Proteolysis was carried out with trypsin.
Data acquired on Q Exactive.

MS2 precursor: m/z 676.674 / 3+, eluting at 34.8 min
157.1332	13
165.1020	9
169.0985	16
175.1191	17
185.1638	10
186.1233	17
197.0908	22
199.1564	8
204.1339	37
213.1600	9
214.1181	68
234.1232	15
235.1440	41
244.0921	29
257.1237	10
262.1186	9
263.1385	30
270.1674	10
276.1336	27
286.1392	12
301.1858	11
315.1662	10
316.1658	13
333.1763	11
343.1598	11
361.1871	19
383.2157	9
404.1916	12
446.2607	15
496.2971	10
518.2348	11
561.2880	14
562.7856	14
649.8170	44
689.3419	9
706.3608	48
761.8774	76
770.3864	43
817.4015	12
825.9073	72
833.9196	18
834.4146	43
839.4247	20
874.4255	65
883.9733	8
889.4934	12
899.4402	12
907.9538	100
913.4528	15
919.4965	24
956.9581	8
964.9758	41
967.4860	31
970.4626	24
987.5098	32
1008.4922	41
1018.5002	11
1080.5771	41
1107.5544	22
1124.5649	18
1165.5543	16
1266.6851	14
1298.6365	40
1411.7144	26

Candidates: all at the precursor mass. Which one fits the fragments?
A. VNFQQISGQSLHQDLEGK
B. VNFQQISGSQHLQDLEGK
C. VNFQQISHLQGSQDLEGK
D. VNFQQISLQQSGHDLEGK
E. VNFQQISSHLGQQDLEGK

Best fit: E
b and y ion matches: 16 for A, 16 for B, 15 for C, 15 for D and 20 for E.

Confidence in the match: 99%
Interpreted peaks:
- 186.1233: a2
- 197.0908: b2-NH3
- 204.1339: y2
- 214.1181: b2
- 234.1232: NF-CO internal
- 244.0921: QD internal
- 257.1237: QQ internal
- 262.1186: NF internal
- 276.1336: FQ internal
- 315.1662: y3-H2O
- 333.1763: y3
- 361.1871: b3
- 404.1916: FQQ internal
- 446.2607: y4
- 518.2348: NFQQ internal
- 561.2880: y5
- 562.7856: y10²⁺
- 649.8170: y12²⁺
- 689.3419: y6
- 706.3608: y13²⁺
- 761.8774: y14-NH3²⁺
- 770.3864: y14²⁺
- 817.4015: y7
- 825.9073: y15-NH3²⁺
- 834.4146: y15²⁺
- 839.4247: b15-H2O²⁺
- 874.4255: y8
- 899.4402: y16-NH3²⁺
- 907.9538: y16²⁺
- 964.9758: y17²⁺
- 987.5098: y9
- 1124.5649: y10
- 1298.6365: y12
- 1411.7144: y13